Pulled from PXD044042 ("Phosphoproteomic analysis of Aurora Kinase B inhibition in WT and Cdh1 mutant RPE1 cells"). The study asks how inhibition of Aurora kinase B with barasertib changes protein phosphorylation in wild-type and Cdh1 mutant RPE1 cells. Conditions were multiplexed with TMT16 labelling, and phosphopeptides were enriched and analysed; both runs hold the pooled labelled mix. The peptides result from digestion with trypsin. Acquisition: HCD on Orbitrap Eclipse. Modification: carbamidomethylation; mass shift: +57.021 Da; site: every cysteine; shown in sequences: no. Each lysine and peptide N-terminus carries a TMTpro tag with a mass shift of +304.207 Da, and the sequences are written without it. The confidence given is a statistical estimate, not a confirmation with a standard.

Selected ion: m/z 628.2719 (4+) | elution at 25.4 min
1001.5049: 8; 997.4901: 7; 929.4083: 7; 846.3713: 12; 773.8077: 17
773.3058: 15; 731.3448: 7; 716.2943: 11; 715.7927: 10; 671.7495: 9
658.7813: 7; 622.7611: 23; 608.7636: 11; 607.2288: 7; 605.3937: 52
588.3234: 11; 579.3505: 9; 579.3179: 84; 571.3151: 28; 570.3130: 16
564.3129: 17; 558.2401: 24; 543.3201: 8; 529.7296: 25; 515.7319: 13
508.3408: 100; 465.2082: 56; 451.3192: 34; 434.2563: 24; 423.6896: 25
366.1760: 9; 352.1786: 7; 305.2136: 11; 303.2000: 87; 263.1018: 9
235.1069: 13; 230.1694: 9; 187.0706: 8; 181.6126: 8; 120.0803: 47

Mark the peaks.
{"120.0803": "Imm-F", "187.0706": "internal EG", "235.1069": "internal DF-CO", "263.1018": "internal DF", "303.2000": "y(3)^2", "305.2136": "cleaved tag", "366.1760": "b(3)^2", "423.6896": "b(4)^2", "434.2563": "b(1)", "451.3192": "y(1)", "465.2082": "b(5)-H3PO4^2", "508.3408": "y(2)", "529.7296": "b(6)-H3PO4^2", "543.3201": "a(2)", "558.2401": "b(7)-H3PO4^2", "571.3151": "b(2)", "605.3937": "y(3)", "607.2288": "b(7)^2", "622.7611": "b(8)-H3PO4^2", "671.7495": "b(8)^2", "715.7927": "b(10)-H3PO4^2", "716.2943": "b(10)-H3PO4^2 13C", "731.3448": "b(3)", "773.3058": "b(11)-H3PO4^2", "773.8077": "b(11)-H3PO4^2 13C", "846.3713": "b(4)", "929.4083": "b(5)-H3PO4"}

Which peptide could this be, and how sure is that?
EHCDT[Phospho]EGEADDFDPGK - 0.99

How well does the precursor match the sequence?
Calc. m/z 628.2723, error -0.7 ppm.

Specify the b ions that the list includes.
b1, b2, b3, b4, b7 and b8.